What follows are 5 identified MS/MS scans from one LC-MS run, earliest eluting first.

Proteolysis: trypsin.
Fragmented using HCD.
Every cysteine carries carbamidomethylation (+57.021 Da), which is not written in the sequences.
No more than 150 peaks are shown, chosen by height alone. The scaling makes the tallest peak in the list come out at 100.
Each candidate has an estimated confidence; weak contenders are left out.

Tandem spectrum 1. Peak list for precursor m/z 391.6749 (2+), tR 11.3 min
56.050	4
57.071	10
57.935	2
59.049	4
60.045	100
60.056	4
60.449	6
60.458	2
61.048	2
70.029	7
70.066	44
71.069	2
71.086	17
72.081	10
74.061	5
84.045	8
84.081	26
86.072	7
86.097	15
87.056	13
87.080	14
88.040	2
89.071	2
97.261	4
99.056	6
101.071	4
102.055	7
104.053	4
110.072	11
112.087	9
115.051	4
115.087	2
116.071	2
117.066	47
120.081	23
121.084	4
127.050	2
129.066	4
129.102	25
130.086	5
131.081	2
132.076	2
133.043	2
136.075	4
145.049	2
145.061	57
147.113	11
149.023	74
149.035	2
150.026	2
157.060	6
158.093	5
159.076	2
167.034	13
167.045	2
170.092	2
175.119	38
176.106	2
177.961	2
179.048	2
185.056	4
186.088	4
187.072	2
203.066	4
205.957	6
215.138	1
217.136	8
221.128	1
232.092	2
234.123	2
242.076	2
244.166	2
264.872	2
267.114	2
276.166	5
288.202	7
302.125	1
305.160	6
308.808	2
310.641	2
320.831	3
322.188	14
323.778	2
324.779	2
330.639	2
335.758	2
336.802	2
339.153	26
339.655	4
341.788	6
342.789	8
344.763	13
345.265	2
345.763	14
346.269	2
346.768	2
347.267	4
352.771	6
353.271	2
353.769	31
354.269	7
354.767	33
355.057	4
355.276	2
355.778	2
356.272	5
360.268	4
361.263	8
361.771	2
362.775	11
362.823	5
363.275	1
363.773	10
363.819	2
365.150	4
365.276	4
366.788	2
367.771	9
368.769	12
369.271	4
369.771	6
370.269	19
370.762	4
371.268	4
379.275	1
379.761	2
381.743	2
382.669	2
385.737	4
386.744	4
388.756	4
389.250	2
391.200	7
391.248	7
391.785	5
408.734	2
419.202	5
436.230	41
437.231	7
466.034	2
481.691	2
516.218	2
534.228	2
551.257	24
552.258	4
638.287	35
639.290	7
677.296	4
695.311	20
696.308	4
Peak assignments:
* 60.045 = a1
* 145.061 = b2
* 117.066 = a2
* 436.230 = y3
* 175.119 = y1
* 638.287 = y5
* 339.153 = y6-H2O++
* 551.257 = y4
* 120.081 = imm F
* 695.311 = y6
* 322.188 = y2
* 87.056 = imm N
* 112.087 = imm R-NH3
* 437.231 = y3 13C
* 639.290 = y5 13C
* 305.160 = y2-NH3
* 419.202 = y3-NH3
* 158.093 = y1-NH3
* 121.084 = imm F 13C
* 552.258 = y4 13C
* 339.655 = y6-H2O++ 13C
* 696.308 = y6 13C
* 677.296 = y6-H2O
* 534.228 = y4-NH3
* 310.641 = y5-H2O++
* 382.669 = parent-H2O++
* 88.040 = imm D
* 232.092 = b3
* 127.050 = b2-H2O
Best hit: SGSDNFR
Estimated confidence: 99%
Mods: none
Elemental formula: C31H47N11O13
Explained intensity: 40%
Backbone bonds with an ion: 6 of 6
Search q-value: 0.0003
Neutral mass: 781.335 Da

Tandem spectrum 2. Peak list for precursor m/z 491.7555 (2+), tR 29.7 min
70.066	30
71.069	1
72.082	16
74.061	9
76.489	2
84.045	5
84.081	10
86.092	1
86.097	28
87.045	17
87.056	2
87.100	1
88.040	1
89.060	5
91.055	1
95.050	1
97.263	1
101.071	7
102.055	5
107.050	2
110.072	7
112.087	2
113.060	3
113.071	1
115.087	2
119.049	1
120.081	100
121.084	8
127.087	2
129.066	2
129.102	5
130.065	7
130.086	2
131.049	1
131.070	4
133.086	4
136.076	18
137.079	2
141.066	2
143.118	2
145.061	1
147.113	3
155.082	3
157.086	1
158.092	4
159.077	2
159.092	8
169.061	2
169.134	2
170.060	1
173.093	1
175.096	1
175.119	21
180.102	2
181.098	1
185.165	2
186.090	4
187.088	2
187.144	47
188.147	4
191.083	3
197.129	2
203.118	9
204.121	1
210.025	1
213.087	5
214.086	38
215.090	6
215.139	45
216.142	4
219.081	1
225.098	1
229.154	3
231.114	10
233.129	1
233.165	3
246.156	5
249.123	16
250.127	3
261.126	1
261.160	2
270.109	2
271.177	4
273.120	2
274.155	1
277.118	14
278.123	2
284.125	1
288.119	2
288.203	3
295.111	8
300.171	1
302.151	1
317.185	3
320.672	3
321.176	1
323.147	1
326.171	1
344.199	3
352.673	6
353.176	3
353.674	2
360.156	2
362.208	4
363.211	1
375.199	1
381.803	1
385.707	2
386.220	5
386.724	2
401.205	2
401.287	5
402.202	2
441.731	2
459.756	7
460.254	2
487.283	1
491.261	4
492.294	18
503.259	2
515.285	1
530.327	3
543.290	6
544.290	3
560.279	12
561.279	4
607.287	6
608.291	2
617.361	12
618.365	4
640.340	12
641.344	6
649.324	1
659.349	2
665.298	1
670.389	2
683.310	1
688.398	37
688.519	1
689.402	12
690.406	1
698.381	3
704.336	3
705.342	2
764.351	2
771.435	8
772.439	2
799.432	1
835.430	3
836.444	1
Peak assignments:
* 120.081 = imm F
* 688.398 = y6
* 86.097 = imm L/I
* 175.119 = y1
* 617.361 = y5
* 689.402 = y6 13C
* 231.114 = b2-CH4SO
* 771.435 = y7-CH4SO
* 121.084 = imm F 13C
* 295.111 = b2
* 459.756 = parent-CH4SO++
* 84.045 = imm E-H2O
* 401.287 = y3
* 102.055 = imm E
* 271.177 = y2-NH3
* 158.092 = y1-NH3
* 618.365 = y5 13C
* 288.203 = y2
* 530.327 = y4
* 835.430 = y7
* 112.087 = imm R-NH3
* 288.119 = int ASE
* 401.205 = int ASEI
* 460.254 = parent-CH4SO++ 13C
* 270.109 = int ASE-H2O
* 772.439 = y7-CH4SO 13C
* 670.389 = y6-H2O
* 690.406 = y6 13C2
* 302.151 = b3-CH4SO
* 87.100 = imm L/I 13C
Best hit: FM(+15.99)ASEIIR
Estimated confidence: 99%
Mods: oxidation on M2
Elemental formula: C43H71N11O13S
Explained intensity: 35%
Backbone bonds with an ion: 7 of 7
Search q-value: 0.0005
Neutral mass: 981.496 Da

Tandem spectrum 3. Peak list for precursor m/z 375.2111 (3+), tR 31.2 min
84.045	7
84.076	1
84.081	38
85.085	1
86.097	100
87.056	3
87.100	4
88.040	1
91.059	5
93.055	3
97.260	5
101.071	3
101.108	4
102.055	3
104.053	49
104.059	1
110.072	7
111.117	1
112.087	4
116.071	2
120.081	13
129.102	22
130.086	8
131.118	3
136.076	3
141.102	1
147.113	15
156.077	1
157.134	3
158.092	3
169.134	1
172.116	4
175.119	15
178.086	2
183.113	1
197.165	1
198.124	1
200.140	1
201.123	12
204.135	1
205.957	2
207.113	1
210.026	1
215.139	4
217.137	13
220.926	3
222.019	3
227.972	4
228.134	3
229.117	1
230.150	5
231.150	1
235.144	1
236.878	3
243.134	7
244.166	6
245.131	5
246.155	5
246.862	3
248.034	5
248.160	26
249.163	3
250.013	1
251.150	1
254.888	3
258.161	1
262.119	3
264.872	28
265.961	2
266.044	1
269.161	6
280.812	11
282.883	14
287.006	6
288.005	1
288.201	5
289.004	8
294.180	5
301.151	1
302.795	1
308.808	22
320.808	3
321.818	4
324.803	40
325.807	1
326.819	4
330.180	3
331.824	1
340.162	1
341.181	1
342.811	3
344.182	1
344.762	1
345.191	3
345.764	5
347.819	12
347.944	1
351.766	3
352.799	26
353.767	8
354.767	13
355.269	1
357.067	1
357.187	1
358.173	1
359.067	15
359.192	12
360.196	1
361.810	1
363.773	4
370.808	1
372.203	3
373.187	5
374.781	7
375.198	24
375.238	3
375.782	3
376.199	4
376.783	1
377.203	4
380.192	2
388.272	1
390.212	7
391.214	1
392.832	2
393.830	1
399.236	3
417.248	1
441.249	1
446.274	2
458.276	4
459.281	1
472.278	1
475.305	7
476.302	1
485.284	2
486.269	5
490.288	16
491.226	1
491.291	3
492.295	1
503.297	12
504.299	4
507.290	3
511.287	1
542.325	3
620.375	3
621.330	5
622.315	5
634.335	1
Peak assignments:
* 86.097 = imm L/I
* 104.053 = imm M
* 84.081 = imm K-NH3
* 248.160 = y2
* 129.102 = y1-H2O
* 490.288 = y4
* 147.113 = y1
* 120.081 = imm F
* 359.192 = y3-H2O
* 503.297 = b4
* 130.086 = y1-NH3
* 390.212 = b3
* 84.045 = imm E-H2O
* 475.305 = a4
* 486.269 = b4-NH3
* 373.187 = b3-NH3
* 230.150 = y2-H2O
* 621.330 = y5
* 101.108 = a1
* 377.203 = y3
* 504.299 = b4 13C
* 87.100 = imm L/I 13C
* 249.163 = y2 13C
* 102.055 = imm E
* 491.291 = y4 13C
* 87.056 = imm N
* 372.203 = b3-H2O
* 485.284 = b4-H2O
* 116.071 = y2-NH3++
* 231.150 = y2-H2O 13C
* 344.182 = int LET
* 85.085 = imm K-NH3 13C
* 472.278 = y4-H2O
* 258.161 = b2-H2O
* 634.335 = b5
* 360.196 = y3-H2O 13C
* 391.214 = b3 13C
* 492.295 = y4 13C2
Best hit: KFNLMLETK
Estimated confidence: 99%
Mods: none
Elemental formula: C51H86N12O14S
Explained intensity: 44%
Backbone bonds with an ion: 6 of 8
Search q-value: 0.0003
Neutral mass: 1122.611 Da

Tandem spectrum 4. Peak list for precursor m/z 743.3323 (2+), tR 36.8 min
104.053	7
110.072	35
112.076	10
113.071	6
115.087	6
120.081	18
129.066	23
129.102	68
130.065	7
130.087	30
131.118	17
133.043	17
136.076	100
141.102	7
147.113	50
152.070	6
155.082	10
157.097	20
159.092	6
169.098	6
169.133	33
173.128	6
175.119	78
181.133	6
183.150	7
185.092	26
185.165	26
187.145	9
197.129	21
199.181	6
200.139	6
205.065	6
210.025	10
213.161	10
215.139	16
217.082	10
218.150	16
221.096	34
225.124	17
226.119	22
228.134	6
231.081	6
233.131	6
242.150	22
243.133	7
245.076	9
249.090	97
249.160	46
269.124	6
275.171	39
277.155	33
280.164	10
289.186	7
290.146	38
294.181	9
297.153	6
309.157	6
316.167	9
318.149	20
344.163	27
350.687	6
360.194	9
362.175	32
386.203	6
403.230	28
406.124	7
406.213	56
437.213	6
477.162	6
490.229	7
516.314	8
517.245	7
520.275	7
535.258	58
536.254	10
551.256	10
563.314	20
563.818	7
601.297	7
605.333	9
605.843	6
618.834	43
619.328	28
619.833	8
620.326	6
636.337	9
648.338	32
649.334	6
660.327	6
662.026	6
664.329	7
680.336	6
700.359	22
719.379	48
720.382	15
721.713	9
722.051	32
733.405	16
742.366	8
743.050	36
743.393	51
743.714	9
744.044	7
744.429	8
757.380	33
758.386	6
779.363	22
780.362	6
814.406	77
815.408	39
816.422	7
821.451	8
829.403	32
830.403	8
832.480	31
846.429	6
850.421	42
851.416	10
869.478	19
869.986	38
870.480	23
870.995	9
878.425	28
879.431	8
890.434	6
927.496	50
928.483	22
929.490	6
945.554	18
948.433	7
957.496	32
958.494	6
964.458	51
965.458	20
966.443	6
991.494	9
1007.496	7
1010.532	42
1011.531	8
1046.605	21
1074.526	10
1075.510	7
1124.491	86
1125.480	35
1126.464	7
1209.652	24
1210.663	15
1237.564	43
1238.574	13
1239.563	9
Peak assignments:
* 249.090 = b2
* 1124.491 = y10
* 129.102 = y1-H2O
* 535.258 = y5
* 406.213 = y4
* 964.458 = y9
* 147.113 = y1
* 719.379 = y7
* 1237.564 = y11
* 850.421 = y8
* 275.171 = y3
* 221.096 = a2
* 362.175 = b3
* 648.338 = y6
* 130.087 = y1-NH3
* 344.163 = b3-H2O
* 185.092 = b2-CH4SO
* 965.458 = y9 13C
* 133.043 = imm C(cam)
* 218.150 = y2
* 720.382 = y7 13C
* 1238.574 = y11 13C
* 316.167 = int MAI
* 360.194 = y7++
* 517.245 = y5-H2O
* 406.124 = int CNM
* 104.053 = imm M
* 231.081 = b2-H2O
* 200.139 = y2-H2O
* 477.162 = int CNMA
Best hit: M(+15.99)TLCNMAIEMGAK
Estimated confidence: 99%
Mods: oxidation on M1
Elemental formula: C59H104N16O20S4
Explained intensity: 32%
Backbone bonds with an ion: 11 of 12
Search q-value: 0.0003
Neutral mass: 1484.650 Da
Looks chimeric with: YLYTLVITDKEK (2+, m/z 743.41): b2 277.155, y5 620.326, y6 733.405, y7 832.480, y9 1046.605

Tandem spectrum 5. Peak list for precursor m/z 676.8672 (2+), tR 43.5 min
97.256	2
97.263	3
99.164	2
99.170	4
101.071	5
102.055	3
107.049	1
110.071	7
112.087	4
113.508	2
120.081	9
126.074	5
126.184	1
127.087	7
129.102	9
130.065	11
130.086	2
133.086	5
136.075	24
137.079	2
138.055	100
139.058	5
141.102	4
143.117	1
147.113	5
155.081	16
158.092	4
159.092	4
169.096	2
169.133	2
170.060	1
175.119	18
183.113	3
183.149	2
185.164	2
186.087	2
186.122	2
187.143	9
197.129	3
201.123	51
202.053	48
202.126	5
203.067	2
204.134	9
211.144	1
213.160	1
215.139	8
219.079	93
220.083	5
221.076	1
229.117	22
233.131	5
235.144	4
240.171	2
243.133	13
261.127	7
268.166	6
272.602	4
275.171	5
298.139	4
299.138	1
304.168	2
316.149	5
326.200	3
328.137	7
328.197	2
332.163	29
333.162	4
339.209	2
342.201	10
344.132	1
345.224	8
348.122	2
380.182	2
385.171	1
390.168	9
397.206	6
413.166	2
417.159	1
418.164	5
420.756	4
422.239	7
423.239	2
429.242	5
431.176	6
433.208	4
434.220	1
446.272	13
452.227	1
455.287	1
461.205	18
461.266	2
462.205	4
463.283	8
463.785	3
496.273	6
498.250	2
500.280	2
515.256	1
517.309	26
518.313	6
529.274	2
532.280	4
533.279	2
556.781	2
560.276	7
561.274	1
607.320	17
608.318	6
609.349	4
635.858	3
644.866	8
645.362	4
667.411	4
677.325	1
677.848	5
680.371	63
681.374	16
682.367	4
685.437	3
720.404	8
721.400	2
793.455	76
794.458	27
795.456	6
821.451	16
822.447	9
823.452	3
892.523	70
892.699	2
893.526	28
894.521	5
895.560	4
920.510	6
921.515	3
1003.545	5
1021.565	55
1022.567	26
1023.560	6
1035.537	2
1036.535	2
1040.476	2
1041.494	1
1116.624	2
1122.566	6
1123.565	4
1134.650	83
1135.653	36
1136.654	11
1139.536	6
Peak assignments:
* 219.079 = b2
* 1134.650 = y10
* 793.455 = y7
* 892.523 = y8
* 680.371 = y6
* 1021.565 = y9
* 201.123 = int EV-CO
* 1135.653 = y10 13C
* 332.163 = b3
* 893.526 = y8 13C
* 794.458 = y7 13C
* 1022.567 = y9 13C
* 517.309 = y5
* 136.075 = imm Y
* 229.117 = int EV
* 175.119 = y1
* 461.205 = b4
* 681.374 = y6 13C
* 155.081 = b2-CH4SO
* 446.272 = y4
* 243.133 = int LE
* 1136.654 = y10 13C2
* 342.201 = int LEV
* 390.168 = int M(+15.99)LE
* 644.866 = parent-CH4SO++
* 215.139 = int LE-CO
* 345.224 = y3
* 560.276 = b5
* 261.127 = int M(+15.99)L
* 397.206 = b4-CH4SO
* 795.456 = y7 13C2
* 268.166 = b3-CH4SO
* 518.313 = y5 13C
* 496.273 = b5-CH4SO
* 202.126 = int EV-CO 13C
* 220.083 = b2 13C
* 429.242 = y4-NH3
* 233.131 = int M(+15.99)L-CO
* 645.362 = parent-CH4SO++ 13C
* 433.208 = a4
* 158.092 = y1-NH3
* 462.205 = b4 13C
* 112.087 = imm R-NH3
* 532.280 = a5
* 102.055 = imm E
* 500.280 = y5-NH3
* 328.197 = y3-NH3
* 533.279 = a5 13C
* 185.164 = int VL-CO
* 304.168 = a3
* 137.079 = imm Y 13C
* 561.274 = b5 13C
* 455.287 = int LEVL
* 213.160 = int VL
Best hit: AM(+15.99)LEVLYATGLR
Estimated confidence: 99%
Mods: oxidation on M2
Elemental formula: C60H101N15O18S
Explained intensity: 65%
Backbone bonds with an ion: 9 of 11
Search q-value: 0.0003
Neutral mass: 1351.720 Da